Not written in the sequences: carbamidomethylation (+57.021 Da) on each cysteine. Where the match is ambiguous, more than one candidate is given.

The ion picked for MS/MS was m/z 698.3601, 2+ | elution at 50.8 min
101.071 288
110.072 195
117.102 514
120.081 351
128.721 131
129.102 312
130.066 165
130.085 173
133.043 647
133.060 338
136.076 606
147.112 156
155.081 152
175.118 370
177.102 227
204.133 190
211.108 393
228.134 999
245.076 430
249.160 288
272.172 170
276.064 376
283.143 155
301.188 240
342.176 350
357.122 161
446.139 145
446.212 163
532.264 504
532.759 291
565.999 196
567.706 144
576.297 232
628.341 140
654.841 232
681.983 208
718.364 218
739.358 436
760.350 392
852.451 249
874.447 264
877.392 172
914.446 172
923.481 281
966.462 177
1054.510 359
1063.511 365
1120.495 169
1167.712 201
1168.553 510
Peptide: VQNMALYADVSGK
Match probability: 90%
Chemical formula: C60H98N16O20S
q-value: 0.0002
Neutral mass: 1394.706 Da
Marked peaks: 228.134 -> b2, 136.076 -> immonium Y, 1168.553 -> y11, 739.358 -> y7, 211.108 -> b2-NH3, 1054.510 -> y10, 342.176 -> b3, 129.102 -> y1-H2O, 101.071 -> immonium Q, 923.481 -> y9, 852.451 -> y8, 576.297 -> y6, 204.133 -> y2, 130.085 -> y1-NH3, 147.112 -> y1

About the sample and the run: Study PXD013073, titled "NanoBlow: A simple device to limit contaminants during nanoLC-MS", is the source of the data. Material from Mus musculus was analysed. Recorded for this sample: material: brain tryptic digest; dose: 100 ng peptide injected. The protease here was trypsin. The peptide ions were fragmented by HCD; the mass spectrometer was Q Exactive.